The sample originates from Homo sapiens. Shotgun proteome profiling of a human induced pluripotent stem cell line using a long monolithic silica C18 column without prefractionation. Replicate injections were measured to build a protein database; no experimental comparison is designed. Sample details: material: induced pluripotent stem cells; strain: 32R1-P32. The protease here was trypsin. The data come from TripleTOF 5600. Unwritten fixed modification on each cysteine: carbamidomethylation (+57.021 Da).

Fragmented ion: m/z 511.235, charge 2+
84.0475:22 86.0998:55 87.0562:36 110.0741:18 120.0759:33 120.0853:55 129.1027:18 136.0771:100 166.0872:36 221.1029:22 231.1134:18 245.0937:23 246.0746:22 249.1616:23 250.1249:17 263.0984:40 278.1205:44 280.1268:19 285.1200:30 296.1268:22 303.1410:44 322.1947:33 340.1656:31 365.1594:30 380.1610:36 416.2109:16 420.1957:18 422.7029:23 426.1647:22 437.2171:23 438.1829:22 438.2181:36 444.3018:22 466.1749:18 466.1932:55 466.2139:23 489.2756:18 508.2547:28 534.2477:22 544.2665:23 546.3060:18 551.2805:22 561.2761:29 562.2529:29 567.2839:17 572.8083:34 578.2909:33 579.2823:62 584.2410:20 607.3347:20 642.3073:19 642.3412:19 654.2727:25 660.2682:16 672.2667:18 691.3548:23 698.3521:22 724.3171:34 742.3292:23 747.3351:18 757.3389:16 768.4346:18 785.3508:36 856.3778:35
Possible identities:
1. TSNYIYNF: 98%
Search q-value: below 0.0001
From protein: Diphthine--ammonia ligase (DPH6, Q7L8W6)
Location: 260-267
Organism: Homo sapiens
Order not fixed by the main ion series: T1-Y4
Assigned peaks:
- imm(N), 87.06
- imm(Y), 136.08
- y1, 166.09
- y2-17, 263.10
- y2, 280.13
- b3-18, 285.12
- y3-17, 426.16
- b4, 466.19
- a5, 551.28
- b5-18, 561.28
- b5-17, 562.25
- b5, 579.28
- b6-18, 724.32
- b6, 742.33
- b7, 856.38